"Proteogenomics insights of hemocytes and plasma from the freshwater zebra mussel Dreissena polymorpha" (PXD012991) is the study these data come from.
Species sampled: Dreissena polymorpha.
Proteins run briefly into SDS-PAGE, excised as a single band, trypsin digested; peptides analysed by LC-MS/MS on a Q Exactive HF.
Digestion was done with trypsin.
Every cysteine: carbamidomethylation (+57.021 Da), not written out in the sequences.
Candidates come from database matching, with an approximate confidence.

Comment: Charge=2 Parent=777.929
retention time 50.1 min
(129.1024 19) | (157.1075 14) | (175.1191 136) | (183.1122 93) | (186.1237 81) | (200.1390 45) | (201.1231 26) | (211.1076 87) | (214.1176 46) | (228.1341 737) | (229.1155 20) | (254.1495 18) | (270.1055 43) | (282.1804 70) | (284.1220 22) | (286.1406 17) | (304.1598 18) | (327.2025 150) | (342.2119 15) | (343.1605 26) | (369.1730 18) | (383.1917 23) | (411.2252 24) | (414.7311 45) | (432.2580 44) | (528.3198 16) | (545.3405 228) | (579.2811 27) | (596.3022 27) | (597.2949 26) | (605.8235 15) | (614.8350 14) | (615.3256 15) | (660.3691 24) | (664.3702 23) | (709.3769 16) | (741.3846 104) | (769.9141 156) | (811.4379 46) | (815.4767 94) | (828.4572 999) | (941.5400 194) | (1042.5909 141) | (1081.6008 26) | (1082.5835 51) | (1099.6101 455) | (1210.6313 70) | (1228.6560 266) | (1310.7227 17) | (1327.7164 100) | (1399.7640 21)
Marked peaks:
175.1191 → y1
304.1598 → y2
432.2580 → y3
545.3405 → y4
660.3691 → y5
828.4572 → y7
414.7311 → y7^2
941.5400 → y8
1042.5909 → y9
1099.6101 → y10
1228.6560 → y11
614.8350 → y11^2
1327.7164 → y12
664.3702 → y12^2
228.1341 → b2
327.2025 → b3
157.1075 → y1-H2O
528.3198 → y4-NH3
811.4379 → y7-NH3
1081.6008 → y10-H2O
1082.5835 → y10-NH3
1210.6313 → y11-H2O
605.8235 → y11-H2O^2
211.1076 → b2-NH3
596.3022 → b6-H2O
597.2949 → b6-NH3
709.3769 → b7-H2O
200.1390 → a2
186.1237 → int. NV-CO
214.1176 → int. NV
282.1804 → int. LPA
284.1220 → int. PAD
286.1406 → int. VEG
343.1605 → int. NVE
Assignment: LNVEGTLPADLKER
Confidence in the match: 0.99
Other possibilities: none in contention
PTMs: none
Elemental formula: C67H115N19O23
Calculated monoisotopic mass: 1553.8413 Da
Bond coverage: 11 of 13
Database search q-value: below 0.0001
Residues the ladder does not order: L1-N2, P8-A9